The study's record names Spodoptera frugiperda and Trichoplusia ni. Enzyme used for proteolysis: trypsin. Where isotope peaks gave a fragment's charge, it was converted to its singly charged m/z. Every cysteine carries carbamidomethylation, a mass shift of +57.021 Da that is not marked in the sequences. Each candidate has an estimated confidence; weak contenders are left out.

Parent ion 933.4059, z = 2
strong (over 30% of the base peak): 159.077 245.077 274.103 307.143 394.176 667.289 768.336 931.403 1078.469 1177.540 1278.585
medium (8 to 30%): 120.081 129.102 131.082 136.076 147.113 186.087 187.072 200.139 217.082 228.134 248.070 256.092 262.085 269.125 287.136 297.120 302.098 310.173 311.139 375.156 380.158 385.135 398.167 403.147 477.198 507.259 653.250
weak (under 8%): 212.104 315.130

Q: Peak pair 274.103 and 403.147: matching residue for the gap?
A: Gap 129.044: glutamate (E), residue mass 129.043.

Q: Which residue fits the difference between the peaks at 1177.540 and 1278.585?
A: gap=101.045; residue=threonine (T); residue mass=101.048

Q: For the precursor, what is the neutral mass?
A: In daltons, 1864.797, from (m/z − 1.00728) × 2.

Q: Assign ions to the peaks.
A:
147.11 y1 +K
307.14 y2 +C
394.18 y3 +S
507.26 y4 +I
667.29 y5 +C
768.34 y6 +T
931.40 y7 +Y
1078.47 y8 +F
1177.54 y9 +V
1278.59 y10 +T
159.08 b2 +SA
274.10 b3 +D
403.15 b4 +E
129.10 y1-H2O
256.09 b3-H2O
385.14 b4-H2O
131.08 a2
186.09 internal GQ
187.07 internal AD
217.08 internal DE-CO
245.08 internal DE
248.07 internal SC
262.09 internal TC
269.13 internal GQT-H2O
287.14 internal GQT
297.12 internal EGQ-H2O
302.10 internal DEG
311.14 internal FY
315.13 internal EGQ
120.08 F immonium
136.08 Y immonium

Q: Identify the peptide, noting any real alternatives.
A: SADEGQTVFYTCISCK (0.99)

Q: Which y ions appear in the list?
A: y1, y2, y3, y4, y5, y6, y7, y8, y9 and y10.